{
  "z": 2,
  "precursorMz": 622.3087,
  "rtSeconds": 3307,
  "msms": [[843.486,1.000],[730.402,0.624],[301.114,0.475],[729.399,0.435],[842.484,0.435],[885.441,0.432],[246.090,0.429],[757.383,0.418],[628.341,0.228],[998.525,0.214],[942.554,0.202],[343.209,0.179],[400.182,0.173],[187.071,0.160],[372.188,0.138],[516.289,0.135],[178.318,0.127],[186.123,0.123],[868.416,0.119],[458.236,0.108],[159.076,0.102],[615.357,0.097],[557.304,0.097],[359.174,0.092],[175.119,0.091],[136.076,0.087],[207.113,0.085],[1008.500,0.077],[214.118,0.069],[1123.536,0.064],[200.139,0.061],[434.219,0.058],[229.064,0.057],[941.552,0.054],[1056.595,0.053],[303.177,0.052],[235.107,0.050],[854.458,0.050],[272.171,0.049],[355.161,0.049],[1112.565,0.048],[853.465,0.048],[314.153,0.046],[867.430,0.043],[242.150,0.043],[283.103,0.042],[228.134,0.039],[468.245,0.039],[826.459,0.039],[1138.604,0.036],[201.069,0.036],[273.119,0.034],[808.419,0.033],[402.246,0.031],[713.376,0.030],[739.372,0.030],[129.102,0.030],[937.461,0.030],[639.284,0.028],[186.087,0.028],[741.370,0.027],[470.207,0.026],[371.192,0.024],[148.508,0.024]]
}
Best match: MNIQEAVDAPR (75%) or MNLQEAVDAPR (25%)
I/L variants: identical fragment masses.
Precursor neutral mass: 1242.603 Da
Ions assigned, taking the likeliest candidate:
* 175.12 = y1
* 229.06 = b2-NH3
* 246.09 = b2
* 272.17 = y2
* 343.21 = y3
* 359.17 = b3
* 371.19 = internal IQE
* 434.22 = y8-H2O(2+)
* 458.24 = y4
* 470.21 = b4-NH3
* 557.30 = y5
* 628.34 = y6
* 739.37 = y7-H2O
* 757.38 = y7
* 867.43 = y8-H2O
* 868.42 = y8-NH3
* 885.44 = y8
* 998.53 = y9
* 1112.57 = y10
Likely co-fragmented peptide: DANVINVNVQR (2+), giving b2 187.07, b3 301.11, y2 303.18, b4 400.18, y3 402.25, y4 516.29, y5 615.36, y6 729.40, y7 842.48, y8 941.55

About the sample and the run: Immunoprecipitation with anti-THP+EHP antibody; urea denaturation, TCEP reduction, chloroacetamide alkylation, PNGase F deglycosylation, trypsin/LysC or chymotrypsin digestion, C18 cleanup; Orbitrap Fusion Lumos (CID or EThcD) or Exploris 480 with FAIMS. The sample: organism: Homo sapiens; method: Orbitrap Fusion Lumos, trypsin digest, EThcD. The digesting enzyme was trypsin. The fragmentation method was HCD.